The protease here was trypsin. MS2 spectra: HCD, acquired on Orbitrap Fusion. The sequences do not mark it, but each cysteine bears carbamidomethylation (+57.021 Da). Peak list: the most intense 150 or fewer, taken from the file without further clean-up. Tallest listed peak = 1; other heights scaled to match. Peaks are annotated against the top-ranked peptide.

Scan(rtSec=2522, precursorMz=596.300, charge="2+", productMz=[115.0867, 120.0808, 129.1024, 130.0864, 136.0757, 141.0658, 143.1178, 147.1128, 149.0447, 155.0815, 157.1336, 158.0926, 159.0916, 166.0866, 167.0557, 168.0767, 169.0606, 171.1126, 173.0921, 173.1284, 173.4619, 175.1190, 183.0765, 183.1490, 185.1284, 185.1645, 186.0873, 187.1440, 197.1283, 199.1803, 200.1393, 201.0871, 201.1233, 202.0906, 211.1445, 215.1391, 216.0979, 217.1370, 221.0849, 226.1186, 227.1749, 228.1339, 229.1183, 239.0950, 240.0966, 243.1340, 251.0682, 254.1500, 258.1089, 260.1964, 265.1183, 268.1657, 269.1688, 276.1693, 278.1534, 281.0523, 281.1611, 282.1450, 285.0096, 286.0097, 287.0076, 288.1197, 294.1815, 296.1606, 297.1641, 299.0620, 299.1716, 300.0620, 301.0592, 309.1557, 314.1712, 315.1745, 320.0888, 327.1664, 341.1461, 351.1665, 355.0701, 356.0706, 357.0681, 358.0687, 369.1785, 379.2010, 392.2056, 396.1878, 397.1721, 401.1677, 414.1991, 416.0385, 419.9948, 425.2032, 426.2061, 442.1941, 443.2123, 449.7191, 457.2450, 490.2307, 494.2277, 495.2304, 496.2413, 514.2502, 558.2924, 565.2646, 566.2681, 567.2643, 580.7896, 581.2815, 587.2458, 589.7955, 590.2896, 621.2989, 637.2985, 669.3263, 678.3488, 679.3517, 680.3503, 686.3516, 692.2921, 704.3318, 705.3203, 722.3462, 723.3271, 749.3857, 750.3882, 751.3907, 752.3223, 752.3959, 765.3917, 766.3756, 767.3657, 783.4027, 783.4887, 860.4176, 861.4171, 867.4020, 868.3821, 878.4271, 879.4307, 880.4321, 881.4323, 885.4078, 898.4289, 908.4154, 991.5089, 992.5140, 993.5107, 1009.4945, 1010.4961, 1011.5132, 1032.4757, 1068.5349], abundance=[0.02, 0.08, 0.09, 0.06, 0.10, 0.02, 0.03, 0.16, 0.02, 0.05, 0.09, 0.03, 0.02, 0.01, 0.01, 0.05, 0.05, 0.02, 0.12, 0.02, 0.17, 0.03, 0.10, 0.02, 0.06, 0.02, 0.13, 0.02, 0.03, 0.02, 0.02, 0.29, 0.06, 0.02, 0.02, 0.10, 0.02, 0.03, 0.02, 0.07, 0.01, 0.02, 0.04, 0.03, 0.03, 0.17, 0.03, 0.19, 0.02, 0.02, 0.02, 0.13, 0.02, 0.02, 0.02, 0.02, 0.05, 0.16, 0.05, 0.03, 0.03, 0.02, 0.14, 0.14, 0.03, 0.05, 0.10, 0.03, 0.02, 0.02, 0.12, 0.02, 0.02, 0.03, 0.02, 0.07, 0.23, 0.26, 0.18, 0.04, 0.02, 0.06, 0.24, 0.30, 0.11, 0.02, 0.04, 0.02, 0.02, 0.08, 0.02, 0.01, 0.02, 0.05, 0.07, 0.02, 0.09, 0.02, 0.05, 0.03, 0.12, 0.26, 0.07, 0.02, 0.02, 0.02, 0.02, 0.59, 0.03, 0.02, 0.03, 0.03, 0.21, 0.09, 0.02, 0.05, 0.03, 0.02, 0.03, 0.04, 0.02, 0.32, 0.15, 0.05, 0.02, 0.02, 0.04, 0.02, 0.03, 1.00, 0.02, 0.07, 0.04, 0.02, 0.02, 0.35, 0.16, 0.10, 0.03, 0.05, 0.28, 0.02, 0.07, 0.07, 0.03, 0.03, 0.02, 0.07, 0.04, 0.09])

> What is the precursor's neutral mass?
1190.585 Da [(m/z − 1.00728) × 2].

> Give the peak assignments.
ion	m/z
y1	147.1128
y2	278.1534
y3	379.2010
y4	494.2277
y5	565.2646
y6	678.3488
y7	749.3857
y8	878.4271
y9	991.5089
b2	201.0871
b3	314.1712
b4	443.2123
b5	514.2502
y1-H2O	129.1024
y1-NH3	130.0864
y8-H2O	860.4176
b2-H2O	183.0765
b3-H2O	296.1606
b4-H2O	425.2032
b5-H2O	496.2413
a2	173.0921
internal ADT	288.1197
b2 isotope	202.0906
b3-H2O isotope	297.1641
b3 isotope	315.1745
b4-H2O isotope	426.2061
y4 isotope	495.2304
y5 isotope	566.2681
y6 isotope	679.3517
y6 2nd isotope	680.3503
y7 isotope	750.3882
y7 2nd isotope	751.3907
y7 3rd isotope	752.3959
y8-H2O isotope	861.4171
y8 isotope	879.4307
y8 2nd isotope	880.4321
y8 3rd isotope	881.4323
y9 isotope	992.5140
y9 2nd isotope	993.5107

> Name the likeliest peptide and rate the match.
1. EAIEAIADTMK (0.99)